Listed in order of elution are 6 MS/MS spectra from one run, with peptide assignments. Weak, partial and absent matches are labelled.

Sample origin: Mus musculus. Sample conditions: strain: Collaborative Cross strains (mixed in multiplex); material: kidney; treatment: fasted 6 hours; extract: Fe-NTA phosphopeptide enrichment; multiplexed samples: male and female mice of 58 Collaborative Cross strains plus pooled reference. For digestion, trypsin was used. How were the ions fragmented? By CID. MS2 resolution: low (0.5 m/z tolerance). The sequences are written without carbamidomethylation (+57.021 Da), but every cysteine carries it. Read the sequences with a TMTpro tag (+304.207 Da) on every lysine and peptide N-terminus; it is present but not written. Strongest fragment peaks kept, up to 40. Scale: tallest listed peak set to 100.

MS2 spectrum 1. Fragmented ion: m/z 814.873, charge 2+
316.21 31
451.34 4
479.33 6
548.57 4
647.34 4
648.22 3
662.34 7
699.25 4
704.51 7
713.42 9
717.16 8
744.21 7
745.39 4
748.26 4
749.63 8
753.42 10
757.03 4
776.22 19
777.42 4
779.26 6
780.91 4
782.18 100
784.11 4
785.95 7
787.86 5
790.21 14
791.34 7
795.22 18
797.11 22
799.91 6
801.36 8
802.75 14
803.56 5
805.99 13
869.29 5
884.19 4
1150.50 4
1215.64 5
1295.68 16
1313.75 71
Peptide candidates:
* SS(ph)SVGSSSSYPIS (confidence 45%)
* S(ph)SSVGSSSSYPIS (confidence 20%)
* SSS(ph)VGSSSSYPIS (confidence 10%)
The doubt is over which residue is modified.
Interpreted peaks for the first candidate:
- 1313.75: b10
- 316.21: y3
- 1295.68: b10-H2O
- 802.75: b5
- 805.99: precursor-H2O++
- 704.51: b5-H3PO4
- 479.33: y4
- 1215.64: b10-H3PO4
- 803.56: b5 13C
- 647.34: b4-H3PO4
- 1150.50: b9

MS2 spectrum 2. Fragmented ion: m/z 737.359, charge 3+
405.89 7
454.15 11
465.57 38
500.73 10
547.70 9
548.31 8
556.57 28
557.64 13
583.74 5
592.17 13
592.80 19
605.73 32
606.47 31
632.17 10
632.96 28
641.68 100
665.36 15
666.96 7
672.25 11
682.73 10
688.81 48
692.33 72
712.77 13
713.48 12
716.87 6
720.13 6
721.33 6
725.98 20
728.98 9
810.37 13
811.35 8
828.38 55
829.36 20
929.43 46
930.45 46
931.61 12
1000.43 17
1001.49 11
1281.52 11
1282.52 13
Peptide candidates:
* STS(ph)PAPADVAPAQEDLRT (confidence 50%)
* S(ph)TSPAPADVAPAQEDLRT (confidence 5%)
The doubt is over which residue is modified.
Interpreted peaks for the first candidate:
- 641.68: b10++
- 692.33: y13++
- 828.38: b5
- 929.43: y8
- 605.73: b9++
- 556.57: b9-H3PO4++ or b8++
- 829.36: b5 13C
- 592.80: b10-H3PO4++
- 1000.43: y9
- 810.37: b5-H2O or y16-H3PO4++
- 1001.49: y9 13C
- 1281.52: b10
- 500.73: y9++
- 632.17: a3 or b10-H2O++

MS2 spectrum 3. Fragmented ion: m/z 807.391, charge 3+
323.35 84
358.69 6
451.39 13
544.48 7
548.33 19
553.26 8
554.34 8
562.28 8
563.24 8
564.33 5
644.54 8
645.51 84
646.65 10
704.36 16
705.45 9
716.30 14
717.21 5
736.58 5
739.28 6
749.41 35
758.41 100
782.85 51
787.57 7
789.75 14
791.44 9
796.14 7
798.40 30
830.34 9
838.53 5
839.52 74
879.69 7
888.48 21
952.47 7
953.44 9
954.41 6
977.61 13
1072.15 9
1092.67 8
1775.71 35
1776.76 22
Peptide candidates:
* QATVSWDSGGS(ph)DEAPPK (confidence 65%)
* QATVSWDS(ph)GGSDEAPPK (confidence 30%)
The doubt is over which residue is modified.
Interpreted peaks for the first candidate:
- 323.35: y3++
- 645.51: y3
- 839.52: b14-H3PO4++
- 1775.71: b14
- 1776.76: b14 13C
- 888.48: b14++
- 548.33: y2
- 704.36: b4
- 716.30: y4
- 977.61: b6
- 451.39: y1
- 646.65: y3 13C
- 791.44: b5
- 705.45: b4 13C
- 1092.67: b7
- 739.28: b12-H3PO4++
- 358.69: y4++
- 717.21: y4 13C

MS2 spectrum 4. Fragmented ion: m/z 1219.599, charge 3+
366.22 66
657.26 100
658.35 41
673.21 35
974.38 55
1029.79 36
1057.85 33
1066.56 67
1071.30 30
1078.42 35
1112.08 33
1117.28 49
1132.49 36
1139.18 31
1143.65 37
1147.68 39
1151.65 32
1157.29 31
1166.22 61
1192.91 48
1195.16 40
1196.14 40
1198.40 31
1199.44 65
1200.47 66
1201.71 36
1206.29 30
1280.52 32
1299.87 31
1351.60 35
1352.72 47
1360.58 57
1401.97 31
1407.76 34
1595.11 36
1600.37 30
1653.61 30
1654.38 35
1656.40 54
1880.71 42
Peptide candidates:
* DEGHIVLSGDSNTADQNTFAVDTDSGFLVATR (confidence 60%)
Interpreted peaks:
- 1066.56: y10
- 1029.79: b17++
- 1351.60: y13 or y26++
- 1280.52: y12

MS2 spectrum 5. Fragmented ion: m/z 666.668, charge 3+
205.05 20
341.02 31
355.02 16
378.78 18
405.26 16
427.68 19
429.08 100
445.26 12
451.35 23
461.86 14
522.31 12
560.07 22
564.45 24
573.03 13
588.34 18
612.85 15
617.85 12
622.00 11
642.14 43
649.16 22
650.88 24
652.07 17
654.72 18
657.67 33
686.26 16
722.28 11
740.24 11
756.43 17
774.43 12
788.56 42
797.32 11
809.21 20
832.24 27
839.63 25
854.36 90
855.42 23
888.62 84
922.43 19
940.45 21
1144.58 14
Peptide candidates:
* TS(ph)LPAPGPNTSSVSLW (confidence 45%)
* T(ph)SLPAPGPNTSSVSLW (confidence 5%)
The doubt is over which residue is modified.
Interpreted peaks for the first candidate:
- 854.36: b5
- 888.62: b15-H2O++
- 788.56: b13-H2O++
- 855.42: b5 13C
- 205.05: y1
- 588.34: b3-H3PO4
- 756.43: b5-H3PO4
- 405.26: y3
- 686.26: b3
- 1144.58: y11
- 797.32: b13++

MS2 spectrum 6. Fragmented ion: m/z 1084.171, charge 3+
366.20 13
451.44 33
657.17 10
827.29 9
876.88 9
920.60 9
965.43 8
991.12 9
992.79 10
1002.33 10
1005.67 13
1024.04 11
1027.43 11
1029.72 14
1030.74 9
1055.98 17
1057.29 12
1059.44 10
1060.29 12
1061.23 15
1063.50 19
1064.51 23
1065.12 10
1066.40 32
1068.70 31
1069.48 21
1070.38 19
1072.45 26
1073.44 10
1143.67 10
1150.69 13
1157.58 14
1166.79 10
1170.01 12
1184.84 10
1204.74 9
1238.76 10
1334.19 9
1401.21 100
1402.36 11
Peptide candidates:
* SSSQDS(ph)LDESMEAYWTELENIK (confidence 15%)
* SS(ph)SQDSLDESMEAYWTELENIK (confidence 15%)
* SSS(ph)QDSLDESMEAYWTELENIK (confidence 15%)
* S(ph)SSQDSLDESMEAYWTELENIK (confidence 10%)
The doubt is over which residue is modified.
Interpreted peaks for the first candidate:
- 451.44: y1
- 1072.45: b7-NH3 or y15-H2O++
- 1150.69: y7
- 1024.04: y14++
- 1002.33: b15-H3PO4++
- 920.60: y5
- 827.29: b13-H3PO4++
- 1334.19: y19-H2O++